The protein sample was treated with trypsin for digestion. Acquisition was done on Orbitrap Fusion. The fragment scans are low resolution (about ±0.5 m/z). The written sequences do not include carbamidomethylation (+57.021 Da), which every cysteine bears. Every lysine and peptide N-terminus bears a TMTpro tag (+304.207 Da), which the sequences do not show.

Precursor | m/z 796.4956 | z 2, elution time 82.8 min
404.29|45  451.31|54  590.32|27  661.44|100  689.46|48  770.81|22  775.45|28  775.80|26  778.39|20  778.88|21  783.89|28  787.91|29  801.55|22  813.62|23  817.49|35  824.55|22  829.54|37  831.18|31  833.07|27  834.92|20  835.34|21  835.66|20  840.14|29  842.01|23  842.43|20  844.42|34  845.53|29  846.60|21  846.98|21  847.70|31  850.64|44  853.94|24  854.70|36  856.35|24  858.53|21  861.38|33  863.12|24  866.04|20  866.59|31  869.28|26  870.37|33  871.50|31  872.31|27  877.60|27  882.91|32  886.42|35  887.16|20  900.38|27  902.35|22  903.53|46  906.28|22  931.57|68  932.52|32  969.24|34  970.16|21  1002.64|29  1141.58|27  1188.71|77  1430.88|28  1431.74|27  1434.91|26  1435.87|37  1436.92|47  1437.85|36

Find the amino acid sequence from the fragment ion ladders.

The neutral mass of the precursor (m/z 796.4956, 2+) is 1590.977 Da.

The y series goes from the C-terminus, and its starting value is water plus a proton (19.018):
y1 451.31: +432.29 = K(+304.21)
y? 775.45: +324.14 = a gap that this step does not resolve
y? 903.53: +128.08 = Q
y? 1002.64: +99.11 = V
y? 1188.71: +186.07 = W
Subtracting the last y ion from MH+: 403.27 = V with the terminal +304.21

b series, read from the N-terminus, beginning at a proton (1.007):
b1 404.29: +403.28 = V with the terminal +304.21
b2 590.32: +186.03 = W
b3 689.46: +99.14 = V
b4 817.49: +128.03 = Q
b5 931.57: +114.08 = N
b7 1141.58: +210.01 = possibly L/I + P
Interval from the last b ion to the full peptide (MH+ less H2O): 432.39 = K(+304.21)

Together the steps give VWVQN{210.01}K, with each open stretch written as its mass.

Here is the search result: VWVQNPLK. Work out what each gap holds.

The gap of 210.01 is PL, calculated 210.137.
Peptide mass: 1590.974 Da (calculated).

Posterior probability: 99%
Ion assignments: 404.29: b1 | 451.31: y1 | 590.32: b2 | 661.44: y3 or a3 | 689.46: b3 | 775.45: y4 | 817.49: b4 | 903.53: y5 | 931.57: b5 | 932.52: b5 13C | 1002.64: y6 | 1141.58: b7 | 1188.71: y7